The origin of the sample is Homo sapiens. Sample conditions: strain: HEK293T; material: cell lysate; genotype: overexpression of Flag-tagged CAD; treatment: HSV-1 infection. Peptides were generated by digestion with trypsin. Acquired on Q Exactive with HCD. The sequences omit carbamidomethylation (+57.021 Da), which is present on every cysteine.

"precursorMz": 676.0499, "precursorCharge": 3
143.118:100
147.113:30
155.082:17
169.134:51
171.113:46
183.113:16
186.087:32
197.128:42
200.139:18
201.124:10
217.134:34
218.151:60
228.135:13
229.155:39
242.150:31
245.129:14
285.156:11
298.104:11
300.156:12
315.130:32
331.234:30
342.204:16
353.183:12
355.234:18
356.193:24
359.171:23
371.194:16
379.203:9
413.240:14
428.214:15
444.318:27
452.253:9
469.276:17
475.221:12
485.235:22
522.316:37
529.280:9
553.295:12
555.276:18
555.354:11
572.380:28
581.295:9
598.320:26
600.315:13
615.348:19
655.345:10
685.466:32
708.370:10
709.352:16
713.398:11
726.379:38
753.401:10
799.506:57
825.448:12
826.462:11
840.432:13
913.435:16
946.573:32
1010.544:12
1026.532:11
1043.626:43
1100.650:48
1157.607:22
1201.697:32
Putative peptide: AVGQELQVTGPFNLQLIAK
Match confidence: firm, 99%
Modified residues: none
Molecular formula: C92H152N24O27
Mass error: +1.0 ppm
Bonds covered: 17 of 18
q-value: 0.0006
Protein match: Multifunctional protein CAD (CAD, P27708)
Protein positions: 1188-1206
Precursor neutral mass: 2025.128 Da
Order taken from the database: A1-V2
Peak labels:
143.118:100 (a(2))
147.113:30 (y(1))
155.082:17 (GP internal)
169.134:51 (?)
171.113:46 (b(2))
183.113:16 (?)
186.087:32 (GQ internal)
197.128:42 (?)
200.139:18 (a(3))
201.124:10 (y(2)-NH3)
217.134:34 (PF-CO internal)
218.151:60 (y(2))
228.135:13 (b(3))
229.155:39 (?)
242.150:31 (LQ internal)
245.129:14 (PF internal)
285.156:11 (VGQ internal)
298.104:11 (?)
300.156:12 (?)
315.130:32 (GQE internal)
331.234:30 (y(3))
342.204:16 (?)
353.183:12 (QEL-H2O internal)
355.234:18 (LQL internal)
356.193:24 (b(4))
359.171:23 (PFN internal)
371.194:16 (QEL internal)
379.203:9 (?)
413.240:14 (?)
428.214:15 (GQEL internal)
444.318:27 (y(4))
452.253:9 (?)
469.276:17 (NLQL internal)
475.221:12 (?)
485.235:22 (b(5))
522.316:37 (y(9)^2)
529.280:9 (?)
553.295:12 (?)
555.276:18 (?)
555.354:11 (y(5)-NH3)
572.380:28 (y(5))
581.295:9 (b(6)-NH3)
598.320:26 (b(6))
600.315:13 (PFNLQ internal)
615.348:19 (?)
655.345:10 (?)
685.466:32 (y(6))
708.370:10 (b(7)-H2O)
709.352:16 (b(7)-NH3)
713.398:11 (PFNLQL internal)
726.379:38 (b(7))
753.401:10 (?)
799.506:57 (y(7))
825.448:12 (b(8))
826.462:11 (?)
840.432:13 (?)
913.435:16 (?)
946.573:32 (y(8))
1010.544:12 (?)
1026.532:11 (?)
1043.626:43 (y(9))
1100.650:48 (y(10))
1157.607:22 (?)
1201.697:32 (y(11))